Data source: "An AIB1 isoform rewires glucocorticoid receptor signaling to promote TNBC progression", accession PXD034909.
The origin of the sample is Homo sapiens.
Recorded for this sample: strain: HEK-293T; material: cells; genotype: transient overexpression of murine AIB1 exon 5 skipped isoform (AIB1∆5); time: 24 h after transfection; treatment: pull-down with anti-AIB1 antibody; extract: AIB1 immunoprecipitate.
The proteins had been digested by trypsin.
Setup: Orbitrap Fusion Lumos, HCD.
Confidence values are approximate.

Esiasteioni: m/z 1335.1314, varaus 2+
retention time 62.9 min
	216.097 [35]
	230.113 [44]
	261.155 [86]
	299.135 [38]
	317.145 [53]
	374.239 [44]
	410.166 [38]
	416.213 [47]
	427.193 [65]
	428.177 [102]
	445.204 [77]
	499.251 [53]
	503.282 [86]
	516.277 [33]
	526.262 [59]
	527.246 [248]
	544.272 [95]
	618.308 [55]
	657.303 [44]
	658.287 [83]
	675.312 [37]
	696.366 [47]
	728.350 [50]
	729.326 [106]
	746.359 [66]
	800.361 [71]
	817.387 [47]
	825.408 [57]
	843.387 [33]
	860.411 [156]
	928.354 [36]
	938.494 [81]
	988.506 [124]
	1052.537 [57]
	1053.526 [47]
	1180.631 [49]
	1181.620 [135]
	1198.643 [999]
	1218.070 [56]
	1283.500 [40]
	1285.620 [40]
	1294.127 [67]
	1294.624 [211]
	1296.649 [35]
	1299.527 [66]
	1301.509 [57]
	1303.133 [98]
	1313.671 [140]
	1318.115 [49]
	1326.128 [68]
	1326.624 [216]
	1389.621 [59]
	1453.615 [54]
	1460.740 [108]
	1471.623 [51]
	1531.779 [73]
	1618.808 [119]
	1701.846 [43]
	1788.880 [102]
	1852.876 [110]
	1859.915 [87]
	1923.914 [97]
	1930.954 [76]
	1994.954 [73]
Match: QSTQVMAASM[Oxidation]SAFDPLKNQDEINK
Probability correct: 0.99
Matched intensity: 79%; Cleavages seen: 17 of 23
Identified fragments:
mz,ion
1198.64,y10
527.25,b5-NH3
1326.62,precursor-NH3 2+
860.41,y7
1313.67,y11
1181.62,y10-NH3
988.51,y8
1618.81,y14
1852.88,y16
1460.74,y12
729.33,b7-NH3
1788.88,y16-CH4SO
428.18,b4-NH3
1303.13,precursor-CH4SO 2+
544.27,b5
1859.92,y17-CH4SO
261.16,y2
503.28,y4
658.29,b6-NH3
445.20,b4
1930.95,y18-CH4SO
1531.78,y13
1994.95,y18
800.36,b8-NH3
1326.13,precursor-H2O 2+
427.19,b4-H2O
526.26,b5-H2O
618.31,y5
1453.62,b14-H2O
317.15,b3
1471.62,b14
1180.63,y10-H2O
696.37,int(PLKNQD)
817.39,b8
416.21,int(STQV)
657.30,b6-H2O
230.11,int(TQ)
374.24,y3
1701.85,y15-CH4SO
299.14,b3-H2O
675.31,b6
216.10,b2
1296.65,y11-NH3
516.28,a5
843.39,y7-NH3